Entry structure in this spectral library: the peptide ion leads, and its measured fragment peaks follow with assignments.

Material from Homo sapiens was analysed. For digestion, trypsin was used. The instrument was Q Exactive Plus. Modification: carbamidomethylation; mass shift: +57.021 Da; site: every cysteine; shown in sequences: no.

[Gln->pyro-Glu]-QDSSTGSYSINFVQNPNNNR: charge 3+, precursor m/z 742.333
(120.080, 37) [imm(F)] (125.071, 7) (129.099, 14) (136.074, 18) [imm(Y)] (139.050, 6) (143.081, 3) (153.066, 18) (155.081, 2)
(157.061, 5) (171.076, 25) (173.127, 9) [internal SI-CO] (175.119, 14) [y1] (183.149, 8) (201.123, 6) [internal SI] (213.085, 4) (217.098, 2)
(219.149, 3) (227.066, 7) [b2] (228.133, 11) [internal IN] (234.125, 10) [internal NF-CO] (243.108, 5) [internal QN] (251.100, 4) [internal SY] (262.118, 8) [internal NF] (268.091, 2)
(272.170, 6) (286.102, 3) [a3] (289.161, 6) [y2] (299.060, 9) (307.653, 14) [y5^2] (309.154, 2) (314.099, 16) [b3] (315.167, 9) [internal SIN]
(355.124, 5) (361.185, 8) [internal NFV] (365.108, 14) (375.201, 5) [internal INF] (377.144, 6) (383.120, 10) [b4-H2O] (403.202, 5) [y3] (448.146, 5)
(466.157, 19) (484.165, 21) [b5-H2O] (491.234, 13) (517.247, 10) [y4] (523.176, 5) (541.189, 13) [b6-H2O] (590.266, 16) (597.274, 15) [y5-NH3]
(614.298, 100) [y5] (628.218, 8) [b7-H2O] (711.314, 11) [y6-NH3] (728.340, 66) [y6] (791.285, 7) [b8-H2O] (839.374, 28) [y7-NH3] (856.399, 84) [y7] (862.431, 13)
(867.371, 4) (905.425, 7) (933.479, 12) (955.472, 38) [y8] (981.460, 14) (1004.515, 11) (1102.537, 19) [y9] (1216.584, 22) [y10]
Conf.: 0.99

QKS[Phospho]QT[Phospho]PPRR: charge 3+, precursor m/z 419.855
(129.102, 42) (147.113, 2) (149.024, 23) (175.119, 17) [y1] (214.641, 7) [y3^2] (222.123, 8) (240.134, 15) [b2-NH3] (244.165, 7)
(254.161, 13) (263.167, 100) [y4^2] (264.098, 3) (281.125, 2) (296.173, 2) (298.157, 8) (304.685, 18) [y5-H3PO4^2] (342.857, 10)
(348.534, 63) (348.863, 72) (354.537, 28) (368.715, 11) [y6-H3PO4^2] (370.737, 3) (375.847, 3) (381.193, 15) (381.522, 33)
(387.527, 4) (394.714, 14) (403.225, 50) (412.228, 15) (428.273, 8) [y3] (452.214, 8) [y7-H3PO4^2] (519.267, 8) (525.325, 7) [y4]
Conf.: 0.99

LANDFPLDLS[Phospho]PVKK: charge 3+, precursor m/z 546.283
(120.081, 54) [imm(F)] (129.102, 23) [y1-H2O] (136.067, 10) (147.112, 9) [y1] (152.057, 5) (157.133, 58) [a2] (175.119, 5) (183.148, 10) [internal PL-CO]
(185.128, 32) [b2] (201.123, 5) (211.143, 6) [internal PL] (217.133, 5) (230.077, 35) [internal ND] (235.106, 7) (236.500, 5) (263.139, 33)
(266.149, 7) (275.207, 8) [y2] (284.121, 5) (285.192, 5) (301.114, 37) [internal AND] (303.696, 4) (326.169, 23) [internal PLD] (327.220, 4) [y6-H3PO4^2]
(376.220, 6) (377.144, 20) [internal NDF] (384.732, 5) [y7-H3PO4^2] (403.162, 6) (414.193, 7) [b4] (420.185, 5) (471.329, 25) [y4] (489.804, 41) [y9-H3PO4^2]
(533.271, 7) (538.787, 9) [y9^2] (540.352, 6) [y5-H3PO4] (563.332, 7) [y10-H3PO4^2] (653.432, 30) [y6-H3PO4] (704.390, 7) (768.457, 35) [y7-H3PO4] (881.544, 20) [y8-H3PO4]
(978.594, 100) [y9-H3PO4]
Conf.: 0.99

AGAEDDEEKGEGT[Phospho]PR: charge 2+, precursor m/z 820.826
(136.062, 10) (152.057, 18) (175.119, 12) [y1] (200.104, 5) [b3] (226.155, 4) (244.165, 3) (272.172, 100) [y2] (329.147, 4) [b4]
(349.658, 3) (357.062, 3) (368.523, 3) (392.886, 3) (412.231, 5) [y4-H3PO4] (598.294, 17) [y6-H3PO4] (726.397, 11) [y7-H3PO4] (771.838, 81) [p-H3PO4^2]
Conf.: 0.99

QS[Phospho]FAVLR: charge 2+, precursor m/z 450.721
(120.081, 30) [imm(F)] (125.000, 49) (133.086, 42) (136.062, 4) (143.117, 4) (147.074, 2) (156.113, 4) (158.092, 8) [y1-NH3]
(169.026, 38) (172.075, 14) (175.118, 55) [y1] (177.111, 10) (180.076, 11) (181.059, 5) (189.101, 6) (197.127, 4)
(198.087, 4) [b2-H3PO4] (199.178, 2) (213.053, 16) (231.063, 3) (257.077, 18) (271.175, 17) [y2-NH3] (288.202, 72) [y2] (296.065, 3) [b2]
(300.133, 95) (319.113, 2) (328.128, 50) (333.928, 3) (345.158, 3) [b3-H3PO4] (371.168, 5) (380.235, 3) (387.270, 79) [y3]
(392.725, 100) (399.165, 25) (401.733, 36) [p-H3PO4^2] (407.163, 4) (441.714, 20) [p-H2O^2] (458.307, 98) [y4] (497.248, 10) (544.319, 5)
(605.379, 28) [y5] (674.399, 29) [y6-H3PO4] (702.393, 17)
Conf.: 0.99